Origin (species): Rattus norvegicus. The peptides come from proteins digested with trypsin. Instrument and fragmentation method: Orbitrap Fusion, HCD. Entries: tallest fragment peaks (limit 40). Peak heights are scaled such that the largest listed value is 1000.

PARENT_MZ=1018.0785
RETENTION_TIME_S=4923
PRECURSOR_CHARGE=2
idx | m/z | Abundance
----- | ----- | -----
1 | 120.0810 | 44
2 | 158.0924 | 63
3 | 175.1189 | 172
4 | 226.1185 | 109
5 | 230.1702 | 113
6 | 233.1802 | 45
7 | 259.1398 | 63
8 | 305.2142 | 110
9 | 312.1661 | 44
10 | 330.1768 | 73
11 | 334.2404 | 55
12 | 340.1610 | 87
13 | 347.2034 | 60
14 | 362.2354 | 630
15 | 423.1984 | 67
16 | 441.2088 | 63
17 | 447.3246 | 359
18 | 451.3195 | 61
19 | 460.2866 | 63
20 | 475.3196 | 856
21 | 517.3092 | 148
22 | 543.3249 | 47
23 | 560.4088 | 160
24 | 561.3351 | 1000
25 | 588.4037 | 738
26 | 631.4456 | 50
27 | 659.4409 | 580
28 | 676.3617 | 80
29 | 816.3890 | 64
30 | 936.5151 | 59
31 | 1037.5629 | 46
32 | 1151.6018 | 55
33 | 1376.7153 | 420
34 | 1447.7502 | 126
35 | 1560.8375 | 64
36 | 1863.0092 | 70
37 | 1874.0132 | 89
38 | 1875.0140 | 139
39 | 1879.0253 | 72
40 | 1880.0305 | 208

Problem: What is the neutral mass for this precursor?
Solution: Taking the proton mass 1.00728 off the m/z and then multiplying by 2 gives 2034.142 Da.

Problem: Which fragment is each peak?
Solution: 120.08 = imm F; 158.09 = y1-NH3; 175.12 = y1; 226.12 = internal PQ; 259.14 = y2-NH3; 305.21 = cleaved tag; 330.18 = y3-NH3; 334.24 = a1; 340.16 = internal PQN; 347.20 = y3; 362.24 = b1; 441.21 = internal PQNT; 447.32 = a2; 460.29 = y4; 475.32 = b2; 543.32 = y5-H2O; 560.41 = a3; 561.34 = y5; 588.40 = b3; 631.45 = a4; 659.44 = b4; 676.36 = y6; 936.52 = y8; 1037.56 = y9; 1151.60 = y10; 1376.72 = y12; 1447.75 = y13; 1560.84 = y14

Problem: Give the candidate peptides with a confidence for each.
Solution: [TMTpro]-GLLAPQNTFLDTIATR
Match confidence: very high

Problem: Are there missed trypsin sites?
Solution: No missed sites.